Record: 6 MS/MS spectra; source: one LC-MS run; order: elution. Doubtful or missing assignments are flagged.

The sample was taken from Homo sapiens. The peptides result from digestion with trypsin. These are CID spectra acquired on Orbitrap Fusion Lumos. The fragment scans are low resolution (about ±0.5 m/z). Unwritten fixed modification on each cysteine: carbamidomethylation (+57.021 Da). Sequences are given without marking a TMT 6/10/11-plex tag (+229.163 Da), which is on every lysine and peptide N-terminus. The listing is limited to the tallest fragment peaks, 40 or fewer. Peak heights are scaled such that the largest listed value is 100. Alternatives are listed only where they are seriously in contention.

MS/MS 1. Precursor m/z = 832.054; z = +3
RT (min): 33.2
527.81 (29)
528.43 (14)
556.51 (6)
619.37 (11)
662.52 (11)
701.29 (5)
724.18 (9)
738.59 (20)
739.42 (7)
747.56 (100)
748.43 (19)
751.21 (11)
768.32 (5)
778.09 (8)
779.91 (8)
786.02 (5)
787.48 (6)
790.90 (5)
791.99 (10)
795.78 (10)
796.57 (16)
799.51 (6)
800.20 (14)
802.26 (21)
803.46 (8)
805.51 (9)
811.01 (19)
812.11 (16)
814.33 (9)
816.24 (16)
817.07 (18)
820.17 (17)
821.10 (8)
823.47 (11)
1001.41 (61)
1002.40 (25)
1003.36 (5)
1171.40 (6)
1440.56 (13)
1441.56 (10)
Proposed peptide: GDP(+15.99)GEDGQP(+15.99)GPDGPP(+15.99)GPAGTTGQR 35%
Explained peaks: 527.81 -> y11(2+); 556.51 -> y12(2+); 619.37 -> y6; 662.52 -> y14(2+); 701.29 -> b5; 747.56 -> y16(2+); 787.48 -> y8; 816.24 -> b6; 817.07 -> b15-H2O(2+); 1001.41 -> b8; 1002.40 -> b8 iso1; 1171.40 -> b10; 1440.56 -> b13; 1441.56 -> b13 iso1

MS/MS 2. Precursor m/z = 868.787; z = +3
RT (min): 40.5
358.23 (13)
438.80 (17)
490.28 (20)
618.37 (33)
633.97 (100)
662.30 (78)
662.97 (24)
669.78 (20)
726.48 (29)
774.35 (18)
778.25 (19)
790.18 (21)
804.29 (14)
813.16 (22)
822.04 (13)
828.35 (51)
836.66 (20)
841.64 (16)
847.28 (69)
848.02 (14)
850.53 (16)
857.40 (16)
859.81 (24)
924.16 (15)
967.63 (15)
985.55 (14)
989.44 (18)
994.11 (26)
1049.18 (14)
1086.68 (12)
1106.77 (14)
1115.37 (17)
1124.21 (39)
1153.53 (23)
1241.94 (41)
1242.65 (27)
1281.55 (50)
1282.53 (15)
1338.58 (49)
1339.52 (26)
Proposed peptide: GAP(+15.99)GPDGNNGAQGPP(+15.99)GPQGVQGGK 35%
Explained peaks: 358.23 -> b2; 490.28 -> y3; 618.37 -> y4; 633.97 -> y11(2+); 662.30 -> y12(2+); 669.78 -> b13(2+); 726.48 -> y13(2+); 774.35 -> y6; 847.28 -> y16(2+); 994.11 -> b20(2+); 1049.18 -> b21-H2O(2+); 1086.68 -> b22(2+); 1124.21 -> y22(2+); 1153.53 -> b11; 1281.55 -> b12; 1282.53 -> b12 iso1; 1338.58 -> b13; 1339.52 -> b13 iso1

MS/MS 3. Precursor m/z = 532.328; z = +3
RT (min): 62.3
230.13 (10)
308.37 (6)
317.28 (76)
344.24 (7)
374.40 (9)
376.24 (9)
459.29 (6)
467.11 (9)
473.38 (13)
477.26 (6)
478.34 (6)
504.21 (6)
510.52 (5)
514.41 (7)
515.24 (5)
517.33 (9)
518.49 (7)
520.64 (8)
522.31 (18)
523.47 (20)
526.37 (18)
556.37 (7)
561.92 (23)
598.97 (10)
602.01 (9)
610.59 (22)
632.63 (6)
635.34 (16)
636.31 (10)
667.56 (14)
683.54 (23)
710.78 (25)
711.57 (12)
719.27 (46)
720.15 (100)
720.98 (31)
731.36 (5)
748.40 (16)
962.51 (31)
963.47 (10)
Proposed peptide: no peptide assigned

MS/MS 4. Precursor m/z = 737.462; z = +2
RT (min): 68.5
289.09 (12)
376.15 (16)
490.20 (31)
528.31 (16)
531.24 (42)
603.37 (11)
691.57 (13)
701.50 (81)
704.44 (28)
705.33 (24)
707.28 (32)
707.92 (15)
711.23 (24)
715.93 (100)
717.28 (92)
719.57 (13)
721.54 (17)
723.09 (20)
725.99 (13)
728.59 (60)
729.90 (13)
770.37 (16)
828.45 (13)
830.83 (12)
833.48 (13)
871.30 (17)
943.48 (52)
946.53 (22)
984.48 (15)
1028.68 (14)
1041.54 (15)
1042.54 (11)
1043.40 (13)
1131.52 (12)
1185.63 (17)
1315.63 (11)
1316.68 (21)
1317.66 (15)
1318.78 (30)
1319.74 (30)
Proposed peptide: GQILETIGGK 99%
Protein: Periostin (POSTN, Q15063) | Species: Homo sapiens | Termini: one end was not made by the enzyme | Order taken from the database: G1-I3
Explained peaks: 376.15 -> y1; 490.20 -> y3; 528.31 -> b3; 603.37 -> y4; 704.44 -> y5; 728.59 -> precursor-H2O(2+); 770.37 -> b5; 833.48 -> y6; 871.30 -> b6; 946.53 -> y7; 984.48 -> b7; 1041.54 -> b8

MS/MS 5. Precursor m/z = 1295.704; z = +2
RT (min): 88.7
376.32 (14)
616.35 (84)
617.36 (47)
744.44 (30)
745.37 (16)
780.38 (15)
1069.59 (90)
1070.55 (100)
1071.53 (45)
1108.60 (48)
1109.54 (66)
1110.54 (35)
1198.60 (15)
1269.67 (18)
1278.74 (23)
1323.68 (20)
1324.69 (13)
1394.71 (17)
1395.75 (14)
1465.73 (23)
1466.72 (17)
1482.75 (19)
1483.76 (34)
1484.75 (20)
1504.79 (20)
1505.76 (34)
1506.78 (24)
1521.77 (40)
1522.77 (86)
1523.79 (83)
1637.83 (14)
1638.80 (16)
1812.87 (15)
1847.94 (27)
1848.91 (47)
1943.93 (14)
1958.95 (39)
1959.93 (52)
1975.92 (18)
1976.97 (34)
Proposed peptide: LGTDQPLDQATISLQMGTN(+0.98)K 70%; or LGTDQPLDQ(+0.98)ATISLQMGTNK 15%
Too few site-determining ions to place the modification firmly.
Protein: Calponin-1 (CNN1, P51911) | Species: Homo sapiens
Explained peaks, taking the likeliest candidate: 376.32 -> y1; 616.35 -> b4; 744.44 -> b5; 745.37 -> b5 iso1; 780.38 -> y5; 1069.59 -> b8; 1108.60 -> y8; 1465.73 -> b12-NH3; 1466.72 -> b12-NH3 iso1; 1482.75 -> b12; 1504.79 -> y12-NH3; 1521.77 -> y12

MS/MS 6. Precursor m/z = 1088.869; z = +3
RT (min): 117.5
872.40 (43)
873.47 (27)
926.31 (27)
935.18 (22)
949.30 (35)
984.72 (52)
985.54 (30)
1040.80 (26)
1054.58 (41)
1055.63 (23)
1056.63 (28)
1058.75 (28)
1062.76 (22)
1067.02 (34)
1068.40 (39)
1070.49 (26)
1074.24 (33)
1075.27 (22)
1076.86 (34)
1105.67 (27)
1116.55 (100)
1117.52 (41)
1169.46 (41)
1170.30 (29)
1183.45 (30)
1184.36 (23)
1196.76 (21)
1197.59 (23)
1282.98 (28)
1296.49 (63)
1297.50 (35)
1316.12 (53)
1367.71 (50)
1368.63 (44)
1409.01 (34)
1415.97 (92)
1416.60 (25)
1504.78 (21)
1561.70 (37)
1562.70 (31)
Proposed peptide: GFPPEDLMPLAAAYGHALEQYEGESWR as its M+1 isotope 95%
Protein: Endoplasmic reticulum protein SC65 (P3H4, Q92791) | Species: Homo sapiens | Order taken from the database: G1-F2, P3-D6, L7-M8, P9-Y14, Y21-E22, G23-E24, S25-R27
Explained peaks: 872.40 -> b6; 873.47 -> b6 iso1; 926.31 -> y7; 949.30 -> b16(2+); 984.72 -> b17(2+); 1054.58 -> y8; 1055.63 -> y8 iso1; 1105.67 -> b19(2+); 1116.55 -> b8; 1117.52 -> b8 iso1; 1169.46 -> b20(2+); 1183.45 -> y9; 1184.36 -> y9 iso1; 1196.76 -> y21(2+); 1296.49 -> y10; 1297.50 -> y10 iso1; 1316.12 -> b22(2+); 1367.71 -> y11; 1368.63 -> y11 iso1; 1409.01 -> b24(2+); 1415.97 -> y25(2+); 1504.78 -> y12; 1561.70 -> y13; 1562.70 -> y13 iso1